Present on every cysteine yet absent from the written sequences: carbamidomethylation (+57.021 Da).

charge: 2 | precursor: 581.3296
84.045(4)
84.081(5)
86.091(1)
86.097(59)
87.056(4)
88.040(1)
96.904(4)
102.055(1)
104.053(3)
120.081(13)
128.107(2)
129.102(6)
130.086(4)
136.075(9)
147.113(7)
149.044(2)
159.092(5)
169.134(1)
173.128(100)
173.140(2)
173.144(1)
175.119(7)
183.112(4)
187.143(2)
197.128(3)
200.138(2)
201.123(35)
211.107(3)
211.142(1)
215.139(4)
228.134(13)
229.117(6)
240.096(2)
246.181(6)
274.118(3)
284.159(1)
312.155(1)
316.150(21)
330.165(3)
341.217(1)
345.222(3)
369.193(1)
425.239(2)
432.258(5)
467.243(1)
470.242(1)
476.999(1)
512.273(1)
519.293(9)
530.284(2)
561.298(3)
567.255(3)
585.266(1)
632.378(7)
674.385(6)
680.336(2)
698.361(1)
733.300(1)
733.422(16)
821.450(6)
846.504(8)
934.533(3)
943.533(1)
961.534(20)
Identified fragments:
147.11	y1
246.18	y2
432.26	y3
519.29	y4
632.38	y5
733.42	y6
846.50	y7
961.53	y8
201.12	b2
316.15	b3
530.28	b5
129.10	y1-H2O
130.09	y1-NH3
943.53	y8-H2O
183.11	b2-H2O
512.27	b5-H2O
173.13	a2
187.14	internal LT-CO
197.13	internal LT-H2O
215.14	internal LT
229.12	internal LD
274.12	internal SW
312.16	internal DLT-H2O
330.17	internal DLT
84.08	imm K-NH3
86.10	imm L/I
88.04	imm D
159.09	imm W
Interpretation: SLDLTLSWVK
Conf.: 99%
Modifications: none
Error: +0.4 ppm
Explained intensity: 75%
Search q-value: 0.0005
Precursor neutral mass: 1160.645 Da
Residues whose order the peaks leave open: S1-L2

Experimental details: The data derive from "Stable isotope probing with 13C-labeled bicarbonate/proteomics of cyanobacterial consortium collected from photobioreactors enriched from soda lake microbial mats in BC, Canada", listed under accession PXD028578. Origin (species): Phormidium sp. OSCR. Recorded for this sample: material: cell pellet; treatment: 13C-bicarbonate (2% 13C); setting: stirred photobioreactor, 16:8 h light:dark. The digesting enzyme was trypsin. Spectra from Q Exactive, fragmentation method HCD.